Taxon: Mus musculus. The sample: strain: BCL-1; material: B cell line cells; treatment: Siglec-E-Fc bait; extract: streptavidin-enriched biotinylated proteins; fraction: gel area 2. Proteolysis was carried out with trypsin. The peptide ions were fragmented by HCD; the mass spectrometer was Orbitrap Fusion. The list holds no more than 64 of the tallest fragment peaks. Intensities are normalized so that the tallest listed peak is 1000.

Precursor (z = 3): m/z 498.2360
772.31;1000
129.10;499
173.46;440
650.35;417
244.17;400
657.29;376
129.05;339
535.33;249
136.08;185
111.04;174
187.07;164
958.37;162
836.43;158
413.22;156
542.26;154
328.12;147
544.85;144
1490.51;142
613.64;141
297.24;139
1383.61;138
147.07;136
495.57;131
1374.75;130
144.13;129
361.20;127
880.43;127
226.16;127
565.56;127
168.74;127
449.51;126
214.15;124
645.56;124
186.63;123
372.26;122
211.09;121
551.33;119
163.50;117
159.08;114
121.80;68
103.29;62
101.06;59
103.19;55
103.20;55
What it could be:
1) (fo)-LRDEDDADYKPK (85%)
2) anything else (15%)
Modified residues: formylation on the N-terminus
Monoisotopic mass: 1491.6842 Da
Explained intensity: 55%
Protein: DNA topoisomerase 1 (Top1, Q04750)
Protein positions: 141-152
Observed mass: 1491.686 Da
Stretches of unproven order: L1-D3, P11-K12
Fragment assignments:
y1-H2O: 129.10
immonium Y: 136.08
int DA-CO: 159.08
y3++: 186.63
int DA: 187.07
y2-H2O: 226.16
y2: 244.17
y6++: 361.20
y3: 372.26
b3: 413.22
y4: 535.33
b4: 542.26
y5: 650.35
b5: 657.29
b6: 772.31
y7: 836.43
b8: 958.37